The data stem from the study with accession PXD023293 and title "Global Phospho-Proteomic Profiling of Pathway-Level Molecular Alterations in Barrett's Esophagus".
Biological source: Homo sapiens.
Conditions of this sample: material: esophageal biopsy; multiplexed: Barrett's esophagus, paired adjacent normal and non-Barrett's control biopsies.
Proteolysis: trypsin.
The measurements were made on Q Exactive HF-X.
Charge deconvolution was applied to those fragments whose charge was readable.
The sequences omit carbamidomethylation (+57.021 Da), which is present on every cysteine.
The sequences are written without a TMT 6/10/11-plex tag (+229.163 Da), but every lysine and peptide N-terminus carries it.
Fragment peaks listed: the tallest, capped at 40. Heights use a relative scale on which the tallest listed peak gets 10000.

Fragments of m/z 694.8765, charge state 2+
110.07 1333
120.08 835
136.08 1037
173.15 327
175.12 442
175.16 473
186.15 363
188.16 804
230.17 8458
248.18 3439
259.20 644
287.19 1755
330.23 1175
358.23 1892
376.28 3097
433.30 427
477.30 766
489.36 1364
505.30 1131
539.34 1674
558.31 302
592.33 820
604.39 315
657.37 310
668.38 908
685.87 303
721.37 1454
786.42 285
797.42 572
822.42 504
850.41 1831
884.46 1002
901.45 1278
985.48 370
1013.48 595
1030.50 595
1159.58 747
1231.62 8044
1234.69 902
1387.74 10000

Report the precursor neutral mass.
1387.738 Da. Working: subtract the proton mass 1.00728 from the m/z, then multiply by 2.

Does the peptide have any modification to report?
No, there is none to report.

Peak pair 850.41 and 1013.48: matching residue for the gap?
The residue matching the gap of 163.07 is tyrosine (Y), residue mass 163.06.

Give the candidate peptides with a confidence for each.
GAFSEEYK (prob. 99%)

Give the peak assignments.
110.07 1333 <unassigned>
120.08 835 <immonium F>
136.08 1037 <immonium Y>
173.15 327 <unassigned>
175.12 442 <unassigned>
175.16 473 <unassigned>
186.15 363 <unassigned>
188.16 804 <unassigned>
230.17 8458 <cleaved tag>
248.18 3439 <unassigned>
259.20 644 <a1+>
287.19 1755 <b1+>
330.23 1175 <a2+>
358.23 1892 <b2+>
376.28 3097 <y1+>
433.30 427 <unassigned>
477.30 766 <a3+>
489.36 1364 <unassigned>
505.30 1131 <b3+>
539.34 1674 <y2+>
558.31 302 <unassigned>
592.33 820 <b4+>
604.39 315 <unassigned>
657.37 310 <unassigned>
668.38 908 <y3+>
685.87 303 <precursor-H2O++>
721.37 1454 <b5+>
786.42 285 <unassigned>
797.42 572 <y4+>
822.42 504 <a6+>
850.41 1831 <b6+>
884.46 1002 <y5+>
901.45 1278 <unassigned>
985.48 370 <a7+>
1013.48 595 <b7+>
1030.50 595 <unassigned>
1159.58 747 <unassigned>
1231.62 8044 <unassigned>
1234.69 902 <unassigned>
1387.74 10000 <unassigned>

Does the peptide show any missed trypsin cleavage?
It has none.

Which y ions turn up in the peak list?
y1, y2, y3, y4 and y5.